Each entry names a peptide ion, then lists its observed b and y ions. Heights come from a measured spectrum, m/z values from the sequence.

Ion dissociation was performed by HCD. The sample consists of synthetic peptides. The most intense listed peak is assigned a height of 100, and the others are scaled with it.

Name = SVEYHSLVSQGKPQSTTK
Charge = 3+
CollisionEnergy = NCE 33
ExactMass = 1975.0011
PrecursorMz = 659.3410
(147.1128 11) = y1; (187.1077 36) = b2; (248.1605 8) = y2; (316.1503 21) = b3; (331.1794 6) = y6++; (349.2082 4) = y3; (408.6980 1) = b7++; (423.7376 3) = y8++; (436.2402 10) = y4; (501.7482 1) = b9++
(531.2829 11) = y10++; (564.2988 1) = y5; (580.8171 7) = y11++; (616.2725 12) = b5; (637.3591 6) = y12++; (661.3515 100) = y6; (680.8752 28) = y13++; (703.3046 11) = b6; (749.4046 37) = y14++; (789.4465 4) = y7
(814.4073 2) = b15++; (816.3887 15) = b7; (830.9363 14) = y15++; (846.4680 24) = y8; (895.4576 28) = y16++; (915.4550 18) = b17++; (915.4570 18) = b8; (974.5266 5) = y9; (1002.4891 7) = b9; (1061.5586 19) = y10
(1130.5476 4) = b10; (1160.6270 7) = y11; (1187.5691 5) = b11; (1273.7111 4) = y12; (1360.7430 6) = y13

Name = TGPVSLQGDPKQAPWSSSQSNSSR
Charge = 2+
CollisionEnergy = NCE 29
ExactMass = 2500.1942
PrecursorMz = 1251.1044
(175.1190 3) = y1; (256.1292 3) = b3; (349.1830 2) = y3; (355.1976 7) = b4; (442.2296 5) = b5; (463.2259 1) = y4; (550.2579 3) = y5; (555.3137 9) = b6; (678.3165 2) = y6; (683.3723 10) = b7
(740.3937 2) = b8; (765.3486 3) = y7; (823.8977 18) = y15++; (852.3806 5) = y8; (855.4207 100) = b9; (939.4126 7) = y9; (973.9512 4) = y18++; (1030.4932 5) = y19++; (1074.0093 9) = y20++; (1080.5684 4) = b11
(1172.0698 8) = y22++; (1208.6270 10) = b12; (1222.5447 44) = y11; (1279.6641 17) = b13; (1293.5818 19) = y12; (1421.6404 9) = y13; (1646.7881 100) = y15; (1818.8365 7) = y17; (1946.8951 4) = y18

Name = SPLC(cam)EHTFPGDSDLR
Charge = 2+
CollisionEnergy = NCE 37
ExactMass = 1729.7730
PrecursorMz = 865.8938
(175.1190 19) = y1; (185.0921 15) = b2; (288.2030 100) = y2; (298.1761 10) = b3; (458.2068 6) = b4; (490.2620 27) = y4; (587.2494 5) = b5; (605.2889 2) = y5; (662.3104 5) = y6; (724.3083 6) = b6
(759.3632 42) = y7; (825.3560 2) = b7; (906.4316 20) = y8; (972.4244 5) = b8; (1007.4792 26) = y9; (1144.5382 16) = y10; (1273.5808 8) = y11; (1433.6115 7) = y12; (1546.6954 3) = y13

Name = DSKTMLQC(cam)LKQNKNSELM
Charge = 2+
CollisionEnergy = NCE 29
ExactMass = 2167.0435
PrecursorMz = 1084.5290
(263.1424 3) = y2; (331.1612 5) = b3; (432.2089 13) = b4; (563.2494 8) = b5; (676.3334 15) = b6; (721.3549 9) = y6; (788.4027 11) = b13++; (804.3920 8) = b7; (835.3978 11) = y7; (845.4242 24) = b14++
(888.9402 13) = b15++; (919.4521 15) = y15++; (953.4615 70) = b16++; (963.4564 9) = y8; (964.4227 7) = b8; (983.4996 10) = y16++; (1010.0035 100) = b17++; (1027.0156 39) = y17++; (1077.5067 7) = b9; (1091.5514 15) = y9
(1204.6354 5) = y10; (1205.6017 10) = b10; (1333.6603 4) = b11; (1364.6661 9) = y11; (1492.7246 6) = y12; (1605.8087 3) = y13

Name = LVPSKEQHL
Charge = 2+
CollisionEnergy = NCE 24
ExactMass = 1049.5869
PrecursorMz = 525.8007
(213.1598 9) = b2; (269.1608 1) = y2; (371.1981 1) = y6++; (397.2194 1) = y3; (419.7245 100) = y7++; (460.2534 1) = b8++; (469.2587 2) = y8++; (654.3569 1) = y5; (741.3890 1) = y6; (782.4407 1) = b7
(838.4418 28) = y7